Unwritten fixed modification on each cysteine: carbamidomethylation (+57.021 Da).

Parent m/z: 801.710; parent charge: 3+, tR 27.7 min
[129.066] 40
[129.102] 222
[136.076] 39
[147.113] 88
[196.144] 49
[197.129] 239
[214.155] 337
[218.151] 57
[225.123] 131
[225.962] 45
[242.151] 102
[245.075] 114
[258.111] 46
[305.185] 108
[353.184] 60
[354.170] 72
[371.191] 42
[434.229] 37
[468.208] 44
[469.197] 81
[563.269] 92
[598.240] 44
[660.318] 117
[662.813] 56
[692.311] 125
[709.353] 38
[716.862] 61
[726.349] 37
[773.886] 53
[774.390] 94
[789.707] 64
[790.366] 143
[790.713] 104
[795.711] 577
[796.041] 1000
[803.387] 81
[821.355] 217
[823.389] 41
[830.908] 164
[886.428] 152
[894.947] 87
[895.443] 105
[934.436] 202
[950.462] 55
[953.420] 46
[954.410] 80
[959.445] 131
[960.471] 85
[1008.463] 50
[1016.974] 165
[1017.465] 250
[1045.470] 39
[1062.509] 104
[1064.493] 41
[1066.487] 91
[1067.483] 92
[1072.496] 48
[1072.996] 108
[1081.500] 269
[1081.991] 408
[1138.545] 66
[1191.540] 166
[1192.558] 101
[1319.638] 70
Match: QLEDEQNNLKEQLEEEESAK
P(correct): 99%
Modified residues: none
Molecular formula: C98H159N27O43
Theoretical neutral mass: 2402.1085 Da
Bonds covered: 18 of 19
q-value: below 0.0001
Precursor neutral mass: 2402.108 Da
Residues whose order the peaks leave open: Q1-L2
Peak annotations: 147.11 y1, 218.15 y2, 305.19 y3, 434.23 y4, 563.27 y5, 692.31 y6, 821.36 y7, 934.44 y8, 1062.51 y9, 1191.54 y10, 1319.64 y11, 660.32 y11^2+, 716.86 y12^2+, 773.89 y13^2+, 830.91 y14^2+, 894.95 y15^2+, 959.45 y16^2+, 1016.97 y17^2+, 1081.50 y18^2+, 242.15 b2, 371.19 b3, 129.10 y1-18, 1045.47 y9-17, 886.43 y15-17^2+, 950.46 y16-18^2+, 1008.46 y17-17^2+, 1072.50 y18-18^2+, 1073.00 y18-17^2+, 225.12 b2-17, 353.18 b3-18, 354.17 b3-17, 468.21 b4-18, 469.20 b4-17, 598.24 b5-17, 1066.49 b9-18, 1067.48 b9-17, 662.81 b11-17^2+, 726.35 b12-18^2+, 214.16 a2, 795.71 parent-18^3+, 796.04 parent-17^3+, 245.08 ED internal, 258.11 EQ internal, 774.39 y13^2+ M+1, 895.44 y15^2+ M+1

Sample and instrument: The biological material was derived from Scophthalmus maximus. Conditions of this sample: material: liver lipid droplets; time: 48 hours post-injection; treatment: PBS injection (control). Proteins were cut into peptides with trypsin. The peptide ions were fragmented by HCD; the mass spectrometer was Q Exactive HF.